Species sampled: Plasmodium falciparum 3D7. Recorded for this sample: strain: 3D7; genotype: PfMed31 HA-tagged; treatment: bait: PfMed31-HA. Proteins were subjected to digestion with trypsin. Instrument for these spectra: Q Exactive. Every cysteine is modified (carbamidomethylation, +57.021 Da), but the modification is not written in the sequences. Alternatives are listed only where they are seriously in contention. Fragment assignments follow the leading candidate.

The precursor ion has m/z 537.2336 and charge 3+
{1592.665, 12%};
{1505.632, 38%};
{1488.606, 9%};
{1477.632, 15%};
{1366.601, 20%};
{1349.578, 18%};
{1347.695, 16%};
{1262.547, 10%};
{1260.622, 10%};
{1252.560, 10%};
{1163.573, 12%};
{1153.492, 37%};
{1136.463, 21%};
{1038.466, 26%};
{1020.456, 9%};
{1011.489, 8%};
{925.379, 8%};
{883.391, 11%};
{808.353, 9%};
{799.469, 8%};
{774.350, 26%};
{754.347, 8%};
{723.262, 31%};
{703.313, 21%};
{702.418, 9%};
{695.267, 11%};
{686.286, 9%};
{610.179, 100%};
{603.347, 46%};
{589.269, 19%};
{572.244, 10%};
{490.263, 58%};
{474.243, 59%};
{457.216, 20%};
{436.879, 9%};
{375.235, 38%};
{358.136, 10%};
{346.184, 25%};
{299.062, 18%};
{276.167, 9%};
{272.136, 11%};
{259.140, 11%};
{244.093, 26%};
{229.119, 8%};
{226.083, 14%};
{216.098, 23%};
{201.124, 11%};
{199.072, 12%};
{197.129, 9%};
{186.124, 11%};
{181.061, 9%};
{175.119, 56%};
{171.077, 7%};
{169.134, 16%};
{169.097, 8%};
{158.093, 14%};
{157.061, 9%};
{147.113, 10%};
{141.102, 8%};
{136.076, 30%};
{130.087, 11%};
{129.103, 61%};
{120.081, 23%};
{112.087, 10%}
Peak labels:
175.119 y1
346.184 y3
474.243 y4
589.269 y5
703.313 y6
774.350 y7
1153.492 y10
1252.560 y11
1366.601 y12
244.093 b2
358.136 b3
610.179 b5
723.262 b6
1136.463 b10
158.093 y1-NH3
272.136 y2-NH3
457.216 y4-NH3
572.244 y5-NH3
686.286 y6-NH3
1349.578 y12-NH3
1477.632 y13-H2O
226.083 b2-H2O
216.098 a2
695.267 a6
112.087 R-NH3 immonium
Proposed peptide: NENVDIIANDQGNR, carrying a calcium ion in place of two protons (+37.947 Da) at an undetermined site (prob. 90%)